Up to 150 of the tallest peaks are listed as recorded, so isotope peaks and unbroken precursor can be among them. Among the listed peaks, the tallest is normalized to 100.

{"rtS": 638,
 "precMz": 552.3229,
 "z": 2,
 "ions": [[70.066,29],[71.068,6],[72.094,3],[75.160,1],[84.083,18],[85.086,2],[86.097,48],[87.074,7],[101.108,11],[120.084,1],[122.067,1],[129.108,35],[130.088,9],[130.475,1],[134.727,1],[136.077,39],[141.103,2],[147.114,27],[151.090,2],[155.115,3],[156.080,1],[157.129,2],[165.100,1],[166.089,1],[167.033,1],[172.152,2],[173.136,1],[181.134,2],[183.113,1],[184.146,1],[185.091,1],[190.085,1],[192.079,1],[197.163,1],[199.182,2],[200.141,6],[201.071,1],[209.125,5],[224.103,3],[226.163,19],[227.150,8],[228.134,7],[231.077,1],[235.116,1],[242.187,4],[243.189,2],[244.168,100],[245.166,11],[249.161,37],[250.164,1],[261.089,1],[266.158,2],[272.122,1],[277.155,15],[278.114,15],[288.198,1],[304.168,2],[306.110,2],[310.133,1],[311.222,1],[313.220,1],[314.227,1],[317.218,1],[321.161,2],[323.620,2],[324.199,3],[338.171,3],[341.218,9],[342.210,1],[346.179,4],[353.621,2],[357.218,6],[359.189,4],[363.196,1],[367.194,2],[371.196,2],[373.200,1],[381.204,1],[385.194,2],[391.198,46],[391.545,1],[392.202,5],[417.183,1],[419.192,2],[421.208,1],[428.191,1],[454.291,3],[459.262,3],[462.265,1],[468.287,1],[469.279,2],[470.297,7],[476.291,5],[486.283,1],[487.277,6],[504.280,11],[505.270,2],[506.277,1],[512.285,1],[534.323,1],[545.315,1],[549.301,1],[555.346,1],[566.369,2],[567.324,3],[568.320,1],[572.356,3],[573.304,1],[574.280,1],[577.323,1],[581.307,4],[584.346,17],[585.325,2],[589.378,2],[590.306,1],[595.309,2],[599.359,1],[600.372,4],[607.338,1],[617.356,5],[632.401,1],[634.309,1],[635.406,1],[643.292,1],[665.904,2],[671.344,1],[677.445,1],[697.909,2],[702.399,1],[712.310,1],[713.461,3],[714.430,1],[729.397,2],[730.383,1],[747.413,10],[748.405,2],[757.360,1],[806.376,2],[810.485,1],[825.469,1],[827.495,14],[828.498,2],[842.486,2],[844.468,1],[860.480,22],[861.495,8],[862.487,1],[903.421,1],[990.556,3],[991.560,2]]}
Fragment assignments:
147.11 y1
244.17 y2
359.19 y3
487.28 y4
600.37 y5
713.46 y6
357.22 y6++
827.50 y7
990.56 y8
277.16 b2
391.20 b3
504.28 b4
617.36 b5
860.48 b7
130.09 y1-NH3
469.28 y4-H2O
810.49 y7-NH3
486.28 b4-H2O
599.36 b5-H2O
842.49 b7-H2O
249.16 a2
363.20 a3
476.29 a4
589.38 a5
200.14 internal NL-CO
228.13 internal NL
242.19 internal IK
278.11 internal YN
341.22 internal NLI
470.30 internal LIKD
70.07 imm(P)
84.08 imm(K-NH3)
86.10 imm(L/I)
101.11 imm(K)
136.08 imm(Y)
71.07 imm(P) isotope
85.09 imm(K-NH3) isotope
250.16 a2 isotope
392.20 b3 isotope
828.50 y7 isotope
861.50 b7 isotope
862.49 b7 2nd isotope
991.56 y8 isotope
Shortlist: {"IYNLIKDPK": "almost certain"}
Modified residues: none
Molecular formula: C52H86N12O14
Calculated mass: 1102.6386 Da
Share of listed intensity explained: 68%
Protein match: MICOS complex subunit MIC60 (408548, A0A7M7LQI1)
Protein positions: 305-313
Protein's organism: Apis mellifera
Observed mass: 1102.631 Da

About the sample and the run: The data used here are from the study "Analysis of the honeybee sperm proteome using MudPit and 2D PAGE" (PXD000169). The analysed material came from Apis mellifera. The study catalogues the proteins of honeybee sperm. Sperm was separated from seminal fluid of pooled ejaculates from sexually mature males and analysed by 2D PAGE with LC-MS of spots and by gel-free MudPIT. enzyme=trypsin.